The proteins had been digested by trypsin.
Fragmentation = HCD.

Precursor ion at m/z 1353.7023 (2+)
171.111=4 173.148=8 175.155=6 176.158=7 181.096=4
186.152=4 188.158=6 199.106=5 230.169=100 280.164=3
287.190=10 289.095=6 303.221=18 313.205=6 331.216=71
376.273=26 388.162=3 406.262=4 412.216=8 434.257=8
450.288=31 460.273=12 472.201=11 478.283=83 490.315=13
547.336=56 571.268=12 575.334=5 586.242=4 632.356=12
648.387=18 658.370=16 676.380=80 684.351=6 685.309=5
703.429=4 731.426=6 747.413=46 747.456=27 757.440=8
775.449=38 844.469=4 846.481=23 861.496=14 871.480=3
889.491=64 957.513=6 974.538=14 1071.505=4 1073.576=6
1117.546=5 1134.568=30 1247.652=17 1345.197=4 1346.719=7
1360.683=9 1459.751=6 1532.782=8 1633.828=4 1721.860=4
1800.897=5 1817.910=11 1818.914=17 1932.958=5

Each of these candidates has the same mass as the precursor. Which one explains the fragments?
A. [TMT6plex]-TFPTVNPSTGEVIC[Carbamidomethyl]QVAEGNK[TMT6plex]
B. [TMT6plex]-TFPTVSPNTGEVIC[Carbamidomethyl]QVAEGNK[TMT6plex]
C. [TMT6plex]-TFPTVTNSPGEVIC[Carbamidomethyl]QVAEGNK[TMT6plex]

(A)

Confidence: 99%
Peaks accounted for:
- 171.111: int. VA
- 181.096: int. PT-H2O
- 199.106: int. PT
- 230.169: whole tag
- 289.095: int. C[Carbamidomethyl]Q
- 303.221: a1
- 331.216: b1
- 376.273: y1
- 388.162: int. C[Carbamidomethyl]QV
- 412.216: int. PTVN
- 450.288: a2
- 460.273: b2-H2O
- 472.201: int. PSTGE
- 478.283: b2
- 490.315: y2
- 547.336: y3
- 571.268: int. PSTGEV
- 575.334: b3
- 648.387: a4
- 658.370: b4-H2O
- 676.380: b4
- 747.413: y5
- 747.456: a5
- 757.440: b5-H2O
- 775.449: b5
- 846.481: y6
- 861.496: a6
- 871.480: b6-H2O
- 889.491: b6
- 957.513: y7-NH3
- 974.538: y7
- 1073.576: b8
- 1117.546: y8-NH3
- 1134.568: y8
- 1247.652: y9
- 1345.197: precursor-NH3²⁺
- 1346.719: y10
- 1360.683: b11
- 1459.751: b12
- 1532.782: y12
- 1633.828: y13
- 1800.897: y15-NH3
- 1817.910: y15
- 1818.914: y15 iso1